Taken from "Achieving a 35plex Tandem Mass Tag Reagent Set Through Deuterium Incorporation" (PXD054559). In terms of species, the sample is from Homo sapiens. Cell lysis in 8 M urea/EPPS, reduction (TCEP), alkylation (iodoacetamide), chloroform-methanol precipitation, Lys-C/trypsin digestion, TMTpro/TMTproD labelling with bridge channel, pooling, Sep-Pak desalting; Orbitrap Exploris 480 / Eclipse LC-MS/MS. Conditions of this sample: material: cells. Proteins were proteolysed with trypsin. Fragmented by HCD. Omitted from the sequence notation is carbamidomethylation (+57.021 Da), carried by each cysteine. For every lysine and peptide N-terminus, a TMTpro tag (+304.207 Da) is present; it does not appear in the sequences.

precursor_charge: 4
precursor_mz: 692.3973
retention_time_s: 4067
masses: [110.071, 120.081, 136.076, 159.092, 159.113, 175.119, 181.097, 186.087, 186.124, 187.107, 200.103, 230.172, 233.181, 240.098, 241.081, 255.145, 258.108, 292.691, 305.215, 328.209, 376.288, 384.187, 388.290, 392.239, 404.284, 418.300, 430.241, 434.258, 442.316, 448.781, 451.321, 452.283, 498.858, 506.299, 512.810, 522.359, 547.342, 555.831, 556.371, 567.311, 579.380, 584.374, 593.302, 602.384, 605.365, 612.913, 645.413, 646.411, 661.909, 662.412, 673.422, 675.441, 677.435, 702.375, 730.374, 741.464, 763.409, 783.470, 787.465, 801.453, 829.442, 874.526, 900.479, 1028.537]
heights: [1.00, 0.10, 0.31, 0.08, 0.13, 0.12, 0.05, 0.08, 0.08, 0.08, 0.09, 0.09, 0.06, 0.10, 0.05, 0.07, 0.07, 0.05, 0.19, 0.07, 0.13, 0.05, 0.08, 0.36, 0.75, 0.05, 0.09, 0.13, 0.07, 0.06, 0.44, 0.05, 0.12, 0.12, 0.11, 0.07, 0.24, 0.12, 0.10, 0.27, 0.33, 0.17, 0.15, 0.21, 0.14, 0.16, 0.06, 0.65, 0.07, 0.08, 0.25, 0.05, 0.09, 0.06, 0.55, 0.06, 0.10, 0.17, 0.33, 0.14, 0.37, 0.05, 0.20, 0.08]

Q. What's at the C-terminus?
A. K = lysine.

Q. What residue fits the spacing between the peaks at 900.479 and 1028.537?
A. A difference of 128.058 is observed; it matches glutamine (Q), residue mass 128.059.

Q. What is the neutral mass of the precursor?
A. From (m/z − 1.00728) × 4 we get 2765.560 Da.

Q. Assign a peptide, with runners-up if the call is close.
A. FDYVAQQEQELDIKK
Probability correct: 90%

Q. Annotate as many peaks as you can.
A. 451.321 y1, 442.316 y2^2, 498.858 y3^2, 556.371 y4^2, 612.913 y5^2, 677.435 y6^2, 741.464 y7^2, 452.283 b1, 567.311 b2, 730.374 b3, 829.442 b4, 900.479 b5, 1028.537 b6, 702.375 a3, 801.453 a4, 120.081 immonium F, 136.076 immonium Y, 305.215 tag ion

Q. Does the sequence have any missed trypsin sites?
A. Yes, 1; the enzyme did not cut after K14.

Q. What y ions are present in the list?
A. y1, y2, y3, y4, y5, y6 and y7.

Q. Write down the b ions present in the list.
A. b1, b2, b3, b4, b5 and b6.

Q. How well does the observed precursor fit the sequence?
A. Calculated m/z 692.3928 implies an error of +6.5 ppm.